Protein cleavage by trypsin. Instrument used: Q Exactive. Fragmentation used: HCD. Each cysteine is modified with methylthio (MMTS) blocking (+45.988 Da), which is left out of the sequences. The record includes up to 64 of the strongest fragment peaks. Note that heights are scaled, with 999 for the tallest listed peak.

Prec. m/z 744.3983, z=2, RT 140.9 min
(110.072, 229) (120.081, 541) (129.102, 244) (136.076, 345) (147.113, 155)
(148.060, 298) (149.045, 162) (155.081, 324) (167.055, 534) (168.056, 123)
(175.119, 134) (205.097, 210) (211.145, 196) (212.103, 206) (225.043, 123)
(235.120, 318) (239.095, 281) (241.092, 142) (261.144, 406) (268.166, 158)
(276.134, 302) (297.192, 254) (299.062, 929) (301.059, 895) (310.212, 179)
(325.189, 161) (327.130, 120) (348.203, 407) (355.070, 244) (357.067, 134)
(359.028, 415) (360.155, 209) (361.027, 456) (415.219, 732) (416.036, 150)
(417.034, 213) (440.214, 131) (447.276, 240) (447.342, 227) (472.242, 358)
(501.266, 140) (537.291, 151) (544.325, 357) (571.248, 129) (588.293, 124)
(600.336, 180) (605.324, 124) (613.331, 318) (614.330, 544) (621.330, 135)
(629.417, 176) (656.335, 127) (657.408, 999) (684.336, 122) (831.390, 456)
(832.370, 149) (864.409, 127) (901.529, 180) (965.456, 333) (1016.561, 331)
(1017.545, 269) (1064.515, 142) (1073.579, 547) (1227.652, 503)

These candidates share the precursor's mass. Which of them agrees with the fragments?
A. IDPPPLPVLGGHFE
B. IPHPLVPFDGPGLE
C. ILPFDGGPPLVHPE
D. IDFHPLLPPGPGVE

B

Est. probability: 98%
Assignments: [(110.072, "imm(H)"), (120.081, "imm(F)"), (148.060, "y1"), (211.145, "b2"), (212.103, "internal GPG"), (261.144, "y2"), (268.166, "internal PGL"), (310.212, "internal PLV"), (325.189, "internal GPGL"), (327.130, "internal DGPG"), (348.203, "b3"), (360.155, "internal PFD"), (415.219, "y4"), (472.242, "y5"), (537.291, "b10²⁺"), (544.325, "internal PHPLV"), (571.248, "internal PFDGPG"), (605.324, "b12-H2O²⁺"), (614.330, "b12²⁺"), (629.417, "a6"), (657.408, "b6"), (831.390, "y8"), (901.529, "b8"), (1016.561, "b9"), (1073.579, "b10"), (1227.652, "b12")]